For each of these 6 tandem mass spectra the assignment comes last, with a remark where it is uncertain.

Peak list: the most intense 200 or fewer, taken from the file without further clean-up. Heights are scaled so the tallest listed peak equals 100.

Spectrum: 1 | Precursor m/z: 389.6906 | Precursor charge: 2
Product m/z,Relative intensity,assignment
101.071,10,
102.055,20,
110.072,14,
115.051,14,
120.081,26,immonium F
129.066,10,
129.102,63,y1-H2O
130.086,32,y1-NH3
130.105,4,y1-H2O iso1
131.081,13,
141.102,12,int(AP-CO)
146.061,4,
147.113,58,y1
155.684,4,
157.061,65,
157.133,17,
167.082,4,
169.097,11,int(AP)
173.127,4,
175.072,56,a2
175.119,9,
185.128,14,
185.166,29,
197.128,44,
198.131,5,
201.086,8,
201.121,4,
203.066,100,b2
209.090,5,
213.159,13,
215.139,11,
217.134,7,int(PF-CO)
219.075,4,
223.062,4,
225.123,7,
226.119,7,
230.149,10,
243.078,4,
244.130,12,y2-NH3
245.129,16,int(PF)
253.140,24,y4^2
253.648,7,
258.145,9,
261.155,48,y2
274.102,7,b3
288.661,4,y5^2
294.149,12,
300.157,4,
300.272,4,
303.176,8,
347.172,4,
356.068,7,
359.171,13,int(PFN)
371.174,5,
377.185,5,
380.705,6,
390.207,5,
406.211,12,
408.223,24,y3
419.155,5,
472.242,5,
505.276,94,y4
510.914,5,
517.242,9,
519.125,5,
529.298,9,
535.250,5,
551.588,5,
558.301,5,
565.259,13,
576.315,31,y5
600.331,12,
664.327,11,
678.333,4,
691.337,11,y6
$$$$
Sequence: SDAPFNK
Chance of being right: 90%
Alternatives: none in contention

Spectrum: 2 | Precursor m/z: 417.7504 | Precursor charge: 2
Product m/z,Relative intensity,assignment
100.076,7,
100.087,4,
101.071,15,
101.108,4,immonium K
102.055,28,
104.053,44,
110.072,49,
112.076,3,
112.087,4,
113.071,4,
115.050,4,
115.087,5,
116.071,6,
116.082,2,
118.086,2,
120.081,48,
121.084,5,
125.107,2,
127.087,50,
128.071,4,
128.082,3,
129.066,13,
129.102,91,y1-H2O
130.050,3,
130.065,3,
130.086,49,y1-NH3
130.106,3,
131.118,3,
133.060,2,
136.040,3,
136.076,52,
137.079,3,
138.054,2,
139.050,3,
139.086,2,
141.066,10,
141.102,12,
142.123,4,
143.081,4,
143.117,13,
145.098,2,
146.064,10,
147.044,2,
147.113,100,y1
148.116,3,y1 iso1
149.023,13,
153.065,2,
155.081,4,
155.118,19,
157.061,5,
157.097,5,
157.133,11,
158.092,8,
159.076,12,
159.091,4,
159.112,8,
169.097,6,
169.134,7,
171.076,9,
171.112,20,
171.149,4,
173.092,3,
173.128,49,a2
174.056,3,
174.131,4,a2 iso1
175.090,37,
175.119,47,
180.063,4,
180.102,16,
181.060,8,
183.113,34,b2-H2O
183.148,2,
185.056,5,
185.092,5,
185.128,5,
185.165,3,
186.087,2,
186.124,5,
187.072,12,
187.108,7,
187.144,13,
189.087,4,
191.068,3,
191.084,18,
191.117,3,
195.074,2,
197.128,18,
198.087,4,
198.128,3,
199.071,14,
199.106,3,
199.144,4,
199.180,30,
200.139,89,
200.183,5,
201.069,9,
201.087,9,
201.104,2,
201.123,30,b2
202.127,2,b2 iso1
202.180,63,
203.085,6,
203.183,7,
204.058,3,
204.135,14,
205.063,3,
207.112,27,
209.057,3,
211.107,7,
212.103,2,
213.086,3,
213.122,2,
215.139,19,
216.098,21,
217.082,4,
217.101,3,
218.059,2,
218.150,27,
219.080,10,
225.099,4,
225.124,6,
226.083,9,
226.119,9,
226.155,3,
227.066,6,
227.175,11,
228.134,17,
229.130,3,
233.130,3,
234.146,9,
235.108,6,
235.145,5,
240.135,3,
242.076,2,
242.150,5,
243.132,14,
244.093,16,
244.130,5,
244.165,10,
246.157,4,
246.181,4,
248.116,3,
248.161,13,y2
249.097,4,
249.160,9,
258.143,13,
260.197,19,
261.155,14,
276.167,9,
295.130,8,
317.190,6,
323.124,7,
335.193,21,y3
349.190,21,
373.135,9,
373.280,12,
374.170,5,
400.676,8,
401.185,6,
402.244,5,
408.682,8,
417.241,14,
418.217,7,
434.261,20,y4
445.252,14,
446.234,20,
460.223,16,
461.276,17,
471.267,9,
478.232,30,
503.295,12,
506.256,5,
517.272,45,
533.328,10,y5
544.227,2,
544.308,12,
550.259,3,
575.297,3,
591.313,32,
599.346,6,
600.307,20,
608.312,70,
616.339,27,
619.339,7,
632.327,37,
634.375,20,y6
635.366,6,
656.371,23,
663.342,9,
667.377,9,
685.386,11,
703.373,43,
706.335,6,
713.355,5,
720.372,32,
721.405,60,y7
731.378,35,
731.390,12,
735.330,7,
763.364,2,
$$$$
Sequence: ISTVVSTK
Chance of being right: 98%
Alternatives: none in contention

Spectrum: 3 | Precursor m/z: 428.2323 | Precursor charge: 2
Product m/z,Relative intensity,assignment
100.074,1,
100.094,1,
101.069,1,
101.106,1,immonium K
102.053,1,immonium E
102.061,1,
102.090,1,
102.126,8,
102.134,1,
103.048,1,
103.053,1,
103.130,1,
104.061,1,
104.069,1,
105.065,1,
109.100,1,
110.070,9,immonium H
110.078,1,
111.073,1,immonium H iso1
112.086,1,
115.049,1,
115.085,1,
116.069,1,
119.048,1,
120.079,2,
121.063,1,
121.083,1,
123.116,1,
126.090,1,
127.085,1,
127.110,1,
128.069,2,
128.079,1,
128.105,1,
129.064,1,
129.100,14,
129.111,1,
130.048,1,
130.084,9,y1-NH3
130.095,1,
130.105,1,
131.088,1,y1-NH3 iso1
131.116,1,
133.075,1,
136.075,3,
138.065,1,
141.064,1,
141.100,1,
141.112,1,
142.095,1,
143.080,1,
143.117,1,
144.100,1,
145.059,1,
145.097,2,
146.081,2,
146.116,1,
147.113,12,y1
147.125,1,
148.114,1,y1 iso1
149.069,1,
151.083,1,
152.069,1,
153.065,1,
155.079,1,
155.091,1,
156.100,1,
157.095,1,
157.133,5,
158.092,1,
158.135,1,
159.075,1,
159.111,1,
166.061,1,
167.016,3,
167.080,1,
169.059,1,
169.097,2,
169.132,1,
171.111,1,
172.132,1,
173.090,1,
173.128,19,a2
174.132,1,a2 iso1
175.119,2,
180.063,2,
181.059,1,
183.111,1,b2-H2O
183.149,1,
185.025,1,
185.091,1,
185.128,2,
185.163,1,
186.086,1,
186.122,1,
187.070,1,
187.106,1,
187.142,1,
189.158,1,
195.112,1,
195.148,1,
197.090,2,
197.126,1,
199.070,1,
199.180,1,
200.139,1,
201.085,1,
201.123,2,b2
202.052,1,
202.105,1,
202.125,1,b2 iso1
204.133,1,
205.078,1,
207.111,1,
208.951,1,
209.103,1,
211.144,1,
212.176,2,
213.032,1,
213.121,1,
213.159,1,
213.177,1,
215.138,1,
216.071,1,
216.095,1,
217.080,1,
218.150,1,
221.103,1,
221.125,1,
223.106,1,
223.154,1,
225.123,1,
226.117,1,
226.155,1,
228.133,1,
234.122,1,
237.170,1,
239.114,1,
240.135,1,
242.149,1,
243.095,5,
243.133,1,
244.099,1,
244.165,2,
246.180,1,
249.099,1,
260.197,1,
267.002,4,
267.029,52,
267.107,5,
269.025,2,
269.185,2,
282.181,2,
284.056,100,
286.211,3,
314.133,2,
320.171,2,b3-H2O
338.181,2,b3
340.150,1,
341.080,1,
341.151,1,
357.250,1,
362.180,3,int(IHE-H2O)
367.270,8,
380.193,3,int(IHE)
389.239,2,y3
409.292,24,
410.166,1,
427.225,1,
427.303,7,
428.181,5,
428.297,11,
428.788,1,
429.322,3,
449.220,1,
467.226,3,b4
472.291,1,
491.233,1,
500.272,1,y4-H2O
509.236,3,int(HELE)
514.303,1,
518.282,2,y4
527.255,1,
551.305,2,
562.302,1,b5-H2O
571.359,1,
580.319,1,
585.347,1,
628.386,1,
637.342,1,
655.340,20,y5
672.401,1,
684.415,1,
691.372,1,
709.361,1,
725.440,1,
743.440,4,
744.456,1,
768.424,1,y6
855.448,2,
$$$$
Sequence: SIHELEK
Chance of being right: 70%
Alternatives: none in contention

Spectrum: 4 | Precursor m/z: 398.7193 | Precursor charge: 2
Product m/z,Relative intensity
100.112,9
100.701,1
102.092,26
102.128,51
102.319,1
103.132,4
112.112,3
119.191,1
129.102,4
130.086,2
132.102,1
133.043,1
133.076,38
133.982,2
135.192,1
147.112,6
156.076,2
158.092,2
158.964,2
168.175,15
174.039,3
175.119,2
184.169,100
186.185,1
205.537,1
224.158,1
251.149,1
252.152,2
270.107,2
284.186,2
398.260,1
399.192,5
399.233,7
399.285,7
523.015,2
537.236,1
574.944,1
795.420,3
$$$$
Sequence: unidentified

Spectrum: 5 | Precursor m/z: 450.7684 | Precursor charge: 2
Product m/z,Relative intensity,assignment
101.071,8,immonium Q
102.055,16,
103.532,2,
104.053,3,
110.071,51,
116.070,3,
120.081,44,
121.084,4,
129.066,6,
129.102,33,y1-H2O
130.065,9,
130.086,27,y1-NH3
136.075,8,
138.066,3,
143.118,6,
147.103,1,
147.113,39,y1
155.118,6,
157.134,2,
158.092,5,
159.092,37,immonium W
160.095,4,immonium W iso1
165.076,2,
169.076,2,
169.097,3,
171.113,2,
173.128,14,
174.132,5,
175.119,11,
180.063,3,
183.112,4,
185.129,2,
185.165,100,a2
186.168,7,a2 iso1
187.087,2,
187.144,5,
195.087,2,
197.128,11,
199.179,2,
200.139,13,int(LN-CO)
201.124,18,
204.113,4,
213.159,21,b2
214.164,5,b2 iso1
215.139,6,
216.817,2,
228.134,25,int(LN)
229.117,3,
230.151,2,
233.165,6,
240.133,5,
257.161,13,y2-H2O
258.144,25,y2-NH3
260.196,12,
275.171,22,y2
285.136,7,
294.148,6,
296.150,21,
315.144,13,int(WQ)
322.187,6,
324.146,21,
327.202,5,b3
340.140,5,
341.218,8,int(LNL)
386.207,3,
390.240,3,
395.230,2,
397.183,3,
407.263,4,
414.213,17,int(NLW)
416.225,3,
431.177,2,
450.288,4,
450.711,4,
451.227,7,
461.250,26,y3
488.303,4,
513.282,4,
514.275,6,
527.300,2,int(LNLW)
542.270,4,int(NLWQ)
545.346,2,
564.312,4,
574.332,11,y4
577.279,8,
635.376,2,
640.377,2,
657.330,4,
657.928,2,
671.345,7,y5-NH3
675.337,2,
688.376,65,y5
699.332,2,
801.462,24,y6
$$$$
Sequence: VLNLWQK
Chance of being right: 95%
Alternatives: none in contention

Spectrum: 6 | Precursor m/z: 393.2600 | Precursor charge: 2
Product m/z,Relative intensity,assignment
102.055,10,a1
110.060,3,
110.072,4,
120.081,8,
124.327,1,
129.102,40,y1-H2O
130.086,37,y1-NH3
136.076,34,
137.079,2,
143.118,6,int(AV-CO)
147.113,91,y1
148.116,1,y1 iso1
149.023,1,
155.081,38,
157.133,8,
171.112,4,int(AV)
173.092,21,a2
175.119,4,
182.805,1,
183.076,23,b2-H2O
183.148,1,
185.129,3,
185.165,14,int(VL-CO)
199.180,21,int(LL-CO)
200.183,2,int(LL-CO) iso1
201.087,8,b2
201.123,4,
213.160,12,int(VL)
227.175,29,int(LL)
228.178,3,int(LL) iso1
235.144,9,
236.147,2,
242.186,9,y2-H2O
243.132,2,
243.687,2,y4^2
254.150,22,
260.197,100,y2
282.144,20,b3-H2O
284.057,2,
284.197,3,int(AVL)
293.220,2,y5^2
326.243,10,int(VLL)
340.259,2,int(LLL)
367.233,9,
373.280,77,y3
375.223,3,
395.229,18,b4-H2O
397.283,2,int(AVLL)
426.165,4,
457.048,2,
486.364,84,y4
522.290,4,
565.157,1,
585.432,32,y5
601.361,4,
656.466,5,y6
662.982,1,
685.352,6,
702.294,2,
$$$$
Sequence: EAVLLLK
Chance of being right: 95%
Alternatives: none in contention

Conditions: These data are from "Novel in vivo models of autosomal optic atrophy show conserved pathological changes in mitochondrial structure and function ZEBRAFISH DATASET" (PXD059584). Sample source (organism): Danio rerio. The study tests how loss of Opa1, the gene behind autosomal optic atrophy, affects mitochondrial proteins in vivo, using zebrafish opa1 crispant larvae. Heads of opa1 crispant and buffer-injected control larvae at about 123 hours post fertilisation were compared by label-free proteomics. Sample details: material: larval heads. Protease used: trypsin. Which instrument? Q Exactive. Where isotope peaks gave a fragment's charge, it was converted to its singly charged m/z.